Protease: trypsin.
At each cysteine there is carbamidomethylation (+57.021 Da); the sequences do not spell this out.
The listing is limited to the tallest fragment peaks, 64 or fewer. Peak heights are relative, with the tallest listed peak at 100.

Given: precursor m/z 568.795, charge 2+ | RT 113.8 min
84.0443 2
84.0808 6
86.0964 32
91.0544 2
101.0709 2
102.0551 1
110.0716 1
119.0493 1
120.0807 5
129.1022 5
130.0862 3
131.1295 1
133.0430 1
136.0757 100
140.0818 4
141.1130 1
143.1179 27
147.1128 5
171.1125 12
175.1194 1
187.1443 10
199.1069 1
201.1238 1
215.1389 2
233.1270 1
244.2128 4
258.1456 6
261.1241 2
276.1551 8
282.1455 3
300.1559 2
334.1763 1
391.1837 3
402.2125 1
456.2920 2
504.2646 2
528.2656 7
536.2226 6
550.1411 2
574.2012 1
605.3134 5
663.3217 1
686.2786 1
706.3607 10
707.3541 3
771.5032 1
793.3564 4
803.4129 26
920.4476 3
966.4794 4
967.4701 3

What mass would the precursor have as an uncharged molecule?
A neutral mass of 1135.575 Da follows from (m/z − 1.00728) × 2.

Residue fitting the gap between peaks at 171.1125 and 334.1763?
The peaks are 163.0638 apart, matching tyrosine (Y) with residue mass 163.0633.

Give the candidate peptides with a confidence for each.
1. GIYPTTLDEK, firm

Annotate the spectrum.
84.0443 imm(E-H2O)
84.0808 imm(K-NH3)
86.0964 imm(L/I)
102.0551 imm(E)
129.1022 y1-H2O
130.0862 y1-NH3
136.0757 imm(Y)
143.1179 a2
147.1128 y1
171.1125 b2
187.1443 internal TL-CO
199.1069 internal PT
215.1389 internal TL
233.1270 internal YP-CO
258.1456 y2-H2O
261.1241 internal YP
276.1551 y2
282.1455 internal PTT-H2O
300.1559 internal PTT
334.1763 b3
391.1837 y3
402.2125 y7++
504.2646 y4
528.2656 internal PTTLD
605.3134 y5
706.3607 y6
803.4129 y7
966.4794 y8